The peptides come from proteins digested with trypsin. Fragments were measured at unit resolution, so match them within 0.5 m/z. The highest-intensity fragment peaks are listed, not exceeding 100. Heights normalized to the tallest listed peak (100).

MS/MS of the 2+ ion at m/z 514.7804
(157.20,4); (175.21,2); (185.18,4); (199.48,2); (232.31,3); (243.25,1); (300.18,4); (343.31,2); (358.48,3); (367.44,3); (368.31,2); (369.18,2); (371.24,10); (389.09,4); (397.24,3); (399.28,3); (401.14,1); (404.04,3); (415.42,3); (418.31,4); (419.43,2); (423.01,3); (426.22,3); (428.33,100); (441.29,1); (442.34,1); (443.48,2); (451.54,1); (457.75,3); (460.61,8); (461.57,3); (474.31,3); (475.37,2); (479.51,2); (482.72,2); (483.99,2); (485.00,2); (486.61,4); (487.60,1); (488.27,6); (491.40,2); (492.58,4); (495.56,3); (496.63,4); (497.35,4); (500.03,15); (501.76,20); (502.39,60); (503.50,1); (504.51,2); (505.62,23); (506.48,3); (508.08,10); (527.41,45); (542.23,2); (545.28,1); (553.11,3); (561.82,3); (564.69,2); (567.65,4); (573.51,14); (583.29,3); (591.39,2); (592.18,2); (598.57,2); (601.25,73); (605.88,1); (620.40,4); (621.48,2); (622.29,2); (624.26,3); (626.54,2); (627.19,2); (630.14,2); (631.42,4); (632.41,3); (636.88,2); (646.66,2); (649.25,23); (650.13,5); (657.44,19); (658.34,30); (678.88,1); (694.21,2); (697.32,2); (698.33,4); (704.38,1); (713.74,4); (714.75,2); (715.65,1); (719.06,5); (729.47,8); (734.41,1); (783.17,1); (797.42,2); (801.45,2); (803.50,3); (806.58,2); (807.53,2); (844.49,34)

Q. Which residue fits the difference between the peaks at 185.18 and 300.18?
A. Here the gap is 115.00, a match for aspartate (D) with its residue mass of 115.03.

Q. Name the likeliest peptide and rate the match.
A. AIDAMVPVGR (high)

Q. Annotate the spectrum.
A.
mz,ion
428.33,y4
601.25,b6
502.39,b5
527.41,y5
844.49,y8
658.34,y6
505.62,prec-H2O++
371.24,b4
729.47,y7
185.18,b2
300.18,b3
698.33,b7
474.31,a5
232.31,y2
583.29,b6-H2O
503.50,b5 iso1

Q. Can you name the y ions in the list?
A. y2, y4, y5, y6, y7 and y8.

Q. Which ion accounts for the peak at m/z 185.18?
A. m/z 185.18, ion b2, the first 2 residues (AI), charge 1+.

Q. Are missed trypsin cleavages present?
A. It has none.

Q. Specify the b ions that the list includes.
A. b2, b3, b4, b5, b6 and b7.